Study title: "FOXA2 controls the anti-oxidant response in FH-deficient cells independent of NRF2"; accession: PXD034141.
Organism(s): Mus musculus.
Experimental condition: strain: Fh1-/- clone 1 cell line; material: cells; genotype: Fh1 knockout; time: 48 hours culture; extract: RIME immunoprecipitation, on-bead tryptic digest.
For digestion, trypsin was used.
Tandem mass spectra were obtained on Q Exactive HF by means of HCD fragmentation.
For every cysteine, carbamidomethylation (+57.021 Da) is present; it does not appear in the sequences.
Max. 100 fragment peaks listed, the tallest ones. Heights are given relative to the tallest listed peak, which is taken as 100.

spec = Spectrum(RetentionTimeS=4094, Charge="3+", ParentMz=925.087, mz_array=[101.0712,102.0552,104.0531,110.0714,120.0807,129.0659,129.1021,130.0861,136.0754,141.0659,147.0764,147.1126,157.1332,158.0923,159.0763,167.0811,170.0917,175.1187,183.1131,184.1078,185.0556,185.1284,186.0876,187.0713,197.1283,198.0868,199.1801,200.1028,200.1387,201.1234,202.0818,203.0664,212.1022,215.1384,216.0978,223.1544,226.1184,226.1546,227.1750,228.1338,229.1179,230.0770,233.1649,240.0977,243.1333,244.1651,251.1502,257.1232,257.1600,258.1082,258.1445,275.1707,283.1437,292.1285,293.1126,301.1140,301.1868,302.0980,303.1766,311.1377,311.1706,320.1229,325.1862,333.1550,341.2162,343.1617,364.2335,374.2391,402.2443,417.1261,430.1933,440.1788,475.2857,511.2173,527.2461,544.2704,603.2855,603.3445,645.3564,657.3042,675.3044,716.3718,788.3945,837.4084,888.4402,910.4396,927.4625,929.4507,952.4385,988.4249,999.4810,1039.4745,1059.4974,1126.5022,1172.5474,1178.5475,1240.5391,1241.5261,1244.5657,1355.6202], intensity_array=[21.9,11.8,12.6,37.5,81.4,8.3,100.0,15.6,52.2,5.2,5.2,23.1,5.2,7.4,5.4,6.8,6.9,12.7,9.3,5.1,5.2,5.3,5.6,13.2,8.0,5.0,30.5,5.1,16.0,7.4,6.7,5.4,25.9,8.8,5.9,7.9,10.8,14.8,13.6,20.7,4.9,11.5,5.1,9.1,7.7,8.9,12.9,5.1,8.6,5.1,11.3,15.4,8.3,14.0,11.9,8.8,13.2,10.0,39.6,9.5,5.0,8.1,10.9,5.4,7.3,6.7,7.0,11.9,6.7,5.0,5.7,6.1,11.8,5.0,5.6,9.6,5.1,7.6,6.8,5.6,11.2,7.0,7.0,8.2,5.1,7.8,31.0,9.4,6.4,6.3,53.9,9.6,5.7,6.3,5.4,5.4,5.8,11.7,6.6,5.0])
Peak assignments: 129.10 = y1-H2O, 120.08 = immonium F, 199.18 = a2, 147.11 = y1, 101.07 = immonium Q, 130.09 = y1-NH3, 275.17 = y2, 227.18 = b2, 104.05 = immonium M, 374.24 = y3, 475.29 = y4, 102.06 = immonium E, 1241.53 = y11, 258.14 = y2-NH3, 302.10 = int(EDG), 1039.47 = y9, 301.11 = int(NDA), 257.16 = y2-H2O, 837.41 = y7, 603.34 = y5, 343.16 = int(LND), 952.44 = y8, 1126.50 = y10, 988.42 = b9-H2O, 430.19 = int(SLND), 657.30 = b6, 888.44 = y8-CH4SO, 417.13 = int(DGED)
Suggested sequence: LLEDGEDFSLNDALDSSN[Deamidated]SM[Oxidation]QTVQK, 0.98
PTMs: deamidation on N18 and oxidation on M20
Molecular formula: C114H181N29O49S
Theoretical neutral mass: 2772.2284 Da
Intensity explained: 38%
Source protein: Keratin, type I cytoskeletal 18 (Krt18, P05784)
Protein positions: 376-400
Residues the ladder does not order: E3-E6, D7-L14, S19-M20